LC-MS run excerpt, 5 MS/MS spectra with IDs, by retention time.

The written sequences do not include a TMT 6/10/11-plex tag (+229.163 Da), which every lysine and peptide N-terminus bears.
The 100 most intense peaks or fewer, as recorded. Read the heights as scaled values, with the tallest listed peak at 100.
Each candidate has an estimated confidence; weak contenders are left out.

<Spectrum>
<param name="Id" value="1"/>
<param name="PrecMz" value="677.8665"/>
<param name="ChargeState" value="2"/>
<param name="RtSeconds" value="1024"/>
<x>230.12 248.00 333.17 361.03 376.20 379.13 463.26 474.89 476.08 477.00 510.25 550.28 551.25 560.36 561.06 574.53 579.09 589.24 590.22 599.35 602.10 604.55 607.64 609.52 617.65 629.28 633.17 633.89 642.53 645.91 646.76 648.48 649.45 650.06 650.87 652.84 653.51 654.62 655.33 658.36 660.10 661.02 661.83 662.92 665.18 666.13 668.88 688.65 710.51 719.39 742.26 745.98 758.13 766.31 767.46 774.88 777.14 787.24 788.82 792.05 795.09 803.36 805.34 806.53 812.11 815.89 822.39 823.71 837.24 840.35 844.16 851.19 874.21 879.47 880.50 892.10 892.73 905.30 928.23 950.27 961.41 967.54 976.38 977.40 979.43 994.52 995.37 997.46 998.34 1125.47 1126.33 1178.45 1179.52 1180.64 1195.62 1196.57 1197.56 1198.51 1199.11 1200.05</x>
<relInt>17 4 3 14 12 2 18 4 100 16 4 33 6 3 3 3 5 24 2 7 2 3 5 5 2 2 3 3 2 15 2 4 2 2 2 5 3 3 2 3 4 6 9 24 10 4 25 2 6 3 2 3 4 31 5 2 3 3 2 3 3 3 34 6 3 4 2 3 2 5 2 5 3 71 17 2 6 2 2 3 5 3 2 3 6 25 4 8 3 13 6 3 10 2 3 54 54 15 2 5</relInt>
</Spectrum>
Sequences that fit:
1) MDLSESSK - 98%
Monoisotopic mass: 1353.7216 Da | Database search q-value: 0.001
Explained peaks: 476.08 b2, 879.47 y6, 805.34 b5, 550.28 y3, 766.31 y5, 994.52 y7, 668.88 parent-H2O 2+, 589.24 b3, 463.26 y2, 880.50 y6 13C, 477.00 b2 13C, 361.03 b1, 376.20 y1, 979.43 b7, 551.25 y3 13C, 806.53 b5 13C, 961.41 b7-H2O, 767.46 y5 13C, 995.37 y7 13C, 977.40 y7-NH3, 787.24 b5-H2O, 658.36 b4-H2O, 333.17 a1, 590.22 b3 13C

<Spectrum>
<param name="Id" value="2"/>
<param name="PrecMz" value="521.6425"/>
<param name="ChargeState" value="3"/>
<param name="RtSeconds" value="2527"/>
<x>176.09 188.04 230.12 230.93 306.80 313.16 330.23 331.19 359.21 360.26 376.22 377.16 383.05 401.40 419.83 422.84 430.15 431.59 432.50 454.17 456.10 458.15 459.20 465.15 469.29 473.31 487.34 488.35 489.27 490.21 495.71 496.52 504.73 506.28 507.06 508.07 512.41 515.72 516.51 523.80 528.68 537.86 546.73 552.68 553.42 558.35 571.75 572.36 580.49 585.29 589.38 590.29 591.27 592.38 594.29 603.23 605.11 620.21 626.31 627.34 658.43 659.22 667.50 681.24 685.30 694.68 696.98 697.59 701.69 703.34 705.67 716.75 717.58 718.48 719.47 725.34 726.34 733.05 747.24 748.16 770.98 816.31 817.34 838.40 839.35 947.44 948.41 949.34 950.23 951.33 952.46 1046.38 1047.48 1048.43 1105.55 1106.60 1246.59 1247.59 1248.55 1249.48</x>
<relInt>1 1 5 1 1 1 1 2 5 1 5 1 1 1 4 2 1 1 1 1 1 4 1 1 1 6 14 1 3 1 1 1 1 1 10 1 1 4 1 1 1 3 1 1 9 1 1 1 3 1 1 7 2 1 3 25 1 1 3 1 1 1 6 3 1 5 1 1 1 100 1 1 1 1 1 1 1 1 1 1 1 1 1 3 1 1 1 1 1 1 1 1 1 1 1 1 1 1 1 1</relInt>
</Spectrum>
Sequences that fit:
1) EVPAVPETLK and a sodium ion in place of a proton (+21.982 Da), position not fixed by the fragments - 90%
Explained peaks: 603.23 y9 2+, 487.34 b7 2+, 553.42 y8 2+, 590.29 y3, 376.22 y1, 515.72 parent-H2O 3+, 419.83 y5 2+, 458.15 b2, 537.86 b8 2+, 626.31 b4, 838.40 y5, 489.27 y2, 591.27 y3 13C, 839.35 y5 13C, 377.16 y1 13C, 459.20 b2 13C, 490.21 y2 13C, 627.34 b4 13C

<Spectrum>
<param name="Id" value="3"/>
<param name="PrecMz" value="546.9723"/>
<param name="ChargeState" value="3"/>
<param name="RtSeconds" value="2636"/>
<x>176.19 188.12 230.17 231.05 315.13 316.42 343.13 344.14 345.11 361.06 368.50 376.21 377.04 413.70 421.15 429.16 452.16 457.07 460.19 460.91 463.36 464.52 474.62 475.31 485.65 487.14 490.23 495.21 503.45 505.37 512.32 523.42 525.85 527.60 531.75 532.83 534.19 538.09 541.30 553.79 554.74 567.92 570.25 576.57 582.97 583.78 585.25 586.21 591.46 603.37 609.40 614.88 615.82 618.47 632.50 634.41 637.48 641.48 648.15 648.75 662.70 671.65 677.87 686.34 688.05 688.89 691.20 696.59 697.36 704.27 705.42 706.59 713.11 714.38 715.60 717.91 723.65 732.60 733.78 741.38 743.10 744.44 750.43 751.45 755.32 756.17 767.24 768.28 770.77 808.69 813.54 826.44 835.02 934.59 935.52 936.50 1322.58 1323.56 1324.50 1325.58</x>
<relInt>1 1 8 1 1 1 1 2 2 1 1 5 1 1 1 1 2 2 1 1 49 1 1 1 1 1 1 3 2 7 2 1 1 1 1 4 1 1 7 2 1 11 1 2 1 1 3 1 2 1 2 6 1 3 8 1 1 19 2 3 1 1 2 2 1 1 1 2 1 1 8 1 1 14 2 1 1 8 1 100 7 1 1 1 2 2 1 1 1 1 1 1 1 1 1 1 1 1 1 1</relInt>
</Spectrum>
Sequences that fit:
1) NLQEVLGEEK with a sodium ion in place of a proton (+21.982 Da) (unlocalised) - 90%
Explained peaks: 463.36 y6 2+, 714.38 b4, 567.92 b8 2+, 632.50 b9 2+, 505.37 y2, 376.21 y1, 585.25 b3, 648.75 y9 2+, 686.34 a4, 377.04 y1 13C, 586.21 b3 13C

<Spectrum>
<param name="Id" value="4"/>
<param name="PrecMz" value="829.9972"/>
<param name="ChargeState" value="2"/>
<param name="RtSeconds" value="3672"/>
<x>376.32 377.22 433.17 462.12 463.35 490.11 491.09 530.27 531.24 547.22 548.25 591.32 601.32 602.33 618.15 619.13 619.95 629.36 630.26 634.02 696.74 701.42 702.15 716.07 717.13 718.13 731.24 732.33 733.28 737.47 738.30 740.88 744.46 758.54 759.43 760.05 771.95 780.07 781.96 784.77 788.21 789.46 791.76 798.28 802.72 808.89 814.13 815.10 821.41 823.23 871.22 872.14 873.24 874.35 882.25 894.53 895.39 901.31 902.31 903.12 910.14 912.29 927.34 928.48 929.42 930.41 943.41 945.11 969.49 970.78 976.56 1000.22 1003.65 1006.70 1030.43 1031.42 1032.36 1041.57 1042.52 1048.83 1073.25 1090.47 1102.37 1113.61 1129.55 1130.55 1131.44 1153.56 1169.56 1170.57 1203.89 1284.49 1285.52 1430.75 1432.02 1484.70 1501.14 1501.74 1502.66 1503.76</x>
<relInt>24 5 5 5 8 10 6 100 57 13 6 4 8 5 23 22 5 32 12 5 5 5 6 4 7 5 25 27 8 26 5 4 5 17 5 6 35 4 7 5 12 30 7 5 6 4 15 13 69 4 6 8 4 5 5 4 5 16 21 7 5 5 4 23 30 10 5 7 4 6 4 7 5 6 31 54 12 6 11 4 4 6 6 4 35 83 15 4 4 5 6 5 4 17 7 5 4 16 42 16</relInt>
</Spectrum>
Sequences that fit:
1) PYGALGLEVPGK - 99%
Monoisotopic mass: 1657.9809 Da | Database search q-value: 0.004
Explained peaks: 530.27 y3, 1129.55 b9, 629.36 y4, 1030.43 b8, 731.24 b5, 376.32 y1, 928.48 y7, 618.15 b4, 758.54 y5, 901.31 b7, 547.22 b3, 630.26 y4 13C, 788.21 b6, 490.11 b2, 1041.57 y8, 548.25 b3 13C, 377.22 y1 13C, 462.12 a2, 433.17 y2, 759.43 y5 13C, 1169.56 y10

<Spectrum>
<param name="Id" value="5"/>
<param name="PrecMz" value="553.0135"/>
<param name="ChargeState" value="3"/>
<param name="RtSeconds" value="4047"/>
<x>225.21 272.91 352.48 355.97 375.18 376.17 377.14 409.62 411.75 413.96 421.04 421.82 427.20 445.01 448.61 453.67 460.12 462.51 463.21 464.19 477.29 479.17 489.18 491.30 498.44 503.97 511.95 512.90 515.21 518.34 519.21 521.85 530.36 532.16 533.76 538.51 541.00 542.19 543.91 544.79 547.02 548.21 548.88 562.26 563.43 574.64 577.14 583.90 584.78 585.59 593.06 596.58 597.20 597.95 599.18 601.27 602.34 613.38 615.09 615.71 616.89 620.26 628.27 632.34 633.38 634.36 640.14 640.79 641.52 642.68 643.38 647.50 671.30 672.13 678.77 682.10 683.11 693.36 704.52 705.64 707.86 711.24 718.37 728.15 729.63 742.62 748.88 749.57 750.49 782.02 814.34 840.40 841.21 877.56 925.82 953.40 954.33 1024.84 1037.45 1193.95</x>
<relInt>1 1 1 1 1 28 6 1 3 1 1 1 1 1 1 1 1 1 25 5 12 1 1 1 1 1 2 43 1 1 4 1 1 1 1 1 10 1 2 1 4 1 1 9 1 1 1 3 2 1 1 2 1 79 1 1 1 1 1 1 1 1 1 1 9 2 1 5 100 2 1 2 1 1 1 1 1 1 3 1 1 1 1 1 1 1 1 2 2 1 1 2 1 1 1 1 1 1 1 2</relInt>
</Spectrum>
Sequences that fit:
1) ALPISEIAAVSK - 99%
Monoisotopic mass: 1656.0228 Da | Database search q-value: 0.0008
Explained peaks: 641.52 b11 2+, 597.95 b10 2+, 512.90 b8 2+, 376.17 y1, 463.21 y2, 477.29 b7 2+, 562.26 y3, 633.38 y4, 377.14 y1 13C, 464.19 y2 13C, 547.02 parent-H2O 3+, 704.52 y5, 411.75 b6-H2O 2+, 634.36 y4 13C, 840.40 b6, 563.43 y3 13C, 705.64 y5 13C, 841.21 b6 13C

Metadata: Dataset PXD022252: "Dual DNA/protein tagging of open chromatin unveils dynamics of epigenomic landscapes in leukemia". Sample organism: Homo sapiens. Sample conditions: material: nuclear lysate; extract: streptavidin enrichment of biotin-tagged chromatin proteins. The proteins were cleaved with trypsin. Spectra were recorded on LTQ Orbitrap using CID fragmentation. Expect fragment mass errors of up to 0.5 m/z.